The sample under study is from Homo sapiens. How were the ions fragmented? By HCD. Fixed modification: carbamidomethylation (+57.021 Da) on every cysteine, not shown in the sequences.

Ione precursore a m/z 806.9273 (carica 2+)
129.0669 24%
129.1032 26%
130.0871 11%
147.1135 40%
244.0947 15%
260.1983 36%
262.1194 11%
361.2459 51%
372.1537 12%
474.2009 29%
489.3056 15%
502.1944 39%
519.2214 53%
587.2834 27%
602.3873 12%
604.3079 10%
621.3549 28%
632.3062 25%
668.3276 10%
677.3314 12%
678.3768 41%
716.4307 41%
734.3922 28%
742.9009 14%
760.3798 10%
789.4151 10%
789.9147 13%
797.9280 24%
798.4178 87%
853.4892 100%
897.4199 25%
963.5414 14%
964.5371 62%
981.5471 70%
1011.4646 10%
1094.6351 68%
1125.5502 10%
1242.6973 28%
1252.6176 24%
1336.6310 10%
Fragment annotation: 147.1135 -> y1, 260.1983 -> y2, 361.2459 -> y3, 489.3056 -> y4, 602.3873 -> y5, 716.4307 -> y6, 853.4892 -> y7, 981.5471 -> y8, 1094.6351 -> y9, 621.3549 -> y10²⁺, 678.3768 -> y11²⁺, 742.9009 -> y12²⁺, 129.0669 -> b2, 372.1537 -> b4, 519.2214 -> b5, 632.3062 -> b6, 897.4199 -> b8, 1011.4646 -> b9, 1252.6176 -> b11, 677.3314 -> b12²⁺, 129.1032 -> y1-H2O, 130.0871 -> y1-NH3, 963.5414 -> y8-H2O, 964.5371 -> y8-NH3, 734.3922 -> y12-NH3²⁺, 502.1944 -> b5-NH3, 1336.6310 -> b12-NH3, 668.3276 -> b12-H2O²⁺, 604.3079 -> a6, 797.9280 -> p-H2O²⁺, 798.4178 -> p-NH3²⁺, 244.0947 -> EN internal, 262.1194 -> NF internal
Interpretation: GAENFIQHNLQTLK 0.99
Elemental formula: C71H113N21O22
Monoisotopic mass: 1611.8369 Da
Share of listed intensity explained: 89%
Bonds covered: 12 of 13
Precursor neutral mass: 1611.840 Da
Order not fixed by the main ion series: G1-A2